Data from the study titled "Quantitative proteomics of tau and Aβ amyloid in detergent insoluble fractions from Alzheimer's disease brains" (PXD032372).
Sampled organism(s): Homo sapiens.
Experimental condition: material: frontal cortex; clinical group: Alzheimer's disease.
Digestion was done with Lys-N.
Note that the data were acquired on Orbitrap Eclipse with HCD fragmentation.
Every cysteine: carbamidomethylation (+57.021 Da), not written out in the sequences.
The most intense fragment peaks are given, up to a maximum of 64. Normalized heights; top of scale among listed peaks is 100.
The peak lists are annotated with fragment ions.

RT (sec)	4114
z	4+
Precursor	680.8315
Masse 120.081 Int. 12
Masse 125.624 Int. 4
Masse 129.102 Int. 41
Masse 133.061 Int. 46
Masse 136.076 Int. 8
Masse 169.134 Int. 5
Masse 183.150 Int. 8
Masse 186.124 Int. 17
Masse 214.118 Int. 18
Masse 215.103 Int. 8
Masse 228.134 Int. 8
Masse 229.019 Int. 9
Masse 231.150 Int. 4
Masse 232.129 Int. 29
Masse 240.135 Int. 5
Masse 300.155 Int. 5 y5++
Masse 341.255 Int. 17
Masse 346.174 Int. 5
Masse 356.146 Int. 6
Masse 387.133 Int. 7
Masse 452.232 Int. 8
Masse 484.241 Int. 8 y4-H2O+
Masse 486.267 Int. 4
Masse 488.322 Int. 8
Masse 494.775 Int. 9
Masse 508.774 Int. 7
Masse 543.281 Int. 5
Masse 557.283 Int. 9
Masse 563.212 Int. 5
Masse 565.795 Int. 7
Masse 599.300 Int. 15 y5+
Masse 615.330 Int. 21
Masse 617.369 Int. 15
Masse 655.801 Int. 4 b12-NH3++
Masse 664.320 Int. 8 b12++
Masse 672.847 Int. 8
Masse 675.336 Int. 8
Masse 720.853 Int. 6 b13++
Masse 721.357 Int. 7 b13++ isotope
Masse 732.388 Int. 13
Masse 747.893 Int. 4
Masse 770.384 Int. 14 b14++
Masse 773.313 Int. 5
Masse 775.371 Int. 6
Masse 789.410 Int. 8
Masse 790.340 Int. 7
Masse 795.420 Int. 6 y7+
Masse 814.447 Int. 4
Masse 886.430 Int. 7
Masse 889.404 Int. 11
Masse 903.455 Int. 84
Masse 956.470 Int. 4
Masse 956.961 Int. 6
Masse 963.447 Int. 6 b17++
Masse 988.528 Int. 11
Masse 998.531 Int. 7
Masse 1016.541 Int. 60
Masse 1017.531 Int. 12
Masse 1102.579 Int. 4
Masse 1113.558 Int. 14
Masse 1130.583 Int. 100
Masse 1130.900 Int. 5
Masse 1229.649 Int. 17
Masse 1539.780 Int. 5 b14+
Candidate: KDTSSEEVNLSHIVPCEPVPEEKP (prob. 60%) / something else (prob. 40%)
Neutral mass: 2719.297 Da
Probable co-eluting peptide: KIVFEDGNINVN (2+), giving y1+ (133.061); y2+ (232.129); b3+ (341.255); b4+ (488.322); b5+ (617.369); b6+ (732.388); b7+ (789.410); b8+ (903.455); b9+ (1016.541); b10+ (1130.583); b11+ (1229.649)